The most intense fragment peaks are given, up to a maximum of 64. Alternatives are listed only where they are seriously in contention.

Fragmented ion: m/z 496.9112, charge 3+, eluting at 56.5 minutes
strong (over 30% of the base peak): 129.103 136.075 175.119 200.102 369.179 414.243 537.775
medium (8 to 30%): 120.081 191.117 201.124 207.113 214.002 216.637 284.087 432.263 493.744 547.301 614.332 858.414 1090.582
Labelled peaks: 175.119 is y1+ | 216.637 is y3++ | 284.087 is b3-H2O+ | 432.263 is y3+ | 493.744 is y8-NH3++ | 537.775 is y9++ | 858.414 is y7-NH3+
Likeliest peptide: EGDLAQAWADTRR
Confidence in the match: fairly confident
Mods: none
Calculated mass: 1487.7117 Da
Precursor mass error: +0.0 ppm
Explained intensity: 35%
Backbone bonds with an ion: 3 of 12
Neutral mass: 1487.712 Da

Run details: The analysed material came from Microbacterium sp. Sample conditions: strain: Viu2A. Proteins were digested with trypsin. Source instrument: Q Exactive HF.